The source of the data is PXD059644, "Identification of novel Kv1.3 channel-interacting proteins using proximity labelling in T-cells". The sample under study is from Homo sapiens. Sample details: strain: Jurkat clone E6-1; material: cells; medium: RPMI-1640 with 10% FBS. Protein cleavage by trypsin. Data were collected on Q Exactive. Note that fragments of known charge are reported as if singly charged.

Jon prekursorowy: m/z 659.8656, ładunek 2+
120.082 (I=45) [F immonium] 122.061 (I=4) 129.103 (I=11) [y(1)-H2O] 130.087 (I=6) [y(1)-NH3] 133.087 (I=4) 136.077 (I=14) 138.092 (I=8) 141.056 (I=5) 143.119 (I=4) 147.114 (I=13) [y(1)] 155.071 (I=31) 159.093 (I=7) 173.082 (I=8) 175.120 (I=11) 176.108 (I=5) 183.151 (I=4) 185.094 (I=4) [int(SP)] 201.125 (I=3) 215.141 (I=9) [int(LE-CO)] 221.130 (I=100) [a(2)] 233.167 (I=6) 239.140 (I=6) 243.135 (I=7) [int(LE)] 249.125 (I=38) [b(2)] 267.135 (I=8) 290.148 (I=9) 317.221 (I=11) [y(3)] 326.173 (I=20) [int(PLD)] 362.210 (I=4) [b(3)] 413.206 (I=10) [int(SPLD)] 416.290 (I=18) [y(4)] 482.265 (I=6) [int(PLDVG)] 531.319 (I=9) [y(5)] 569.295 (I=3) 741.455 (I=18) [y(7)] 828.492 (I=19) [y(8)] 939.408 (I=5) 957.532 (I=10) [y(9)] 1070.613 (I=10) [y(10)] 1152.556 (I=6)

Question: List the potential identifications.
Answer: TFLESPLDVGIK
Confidence: confident

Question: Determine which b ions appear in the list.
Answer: b2 and b3.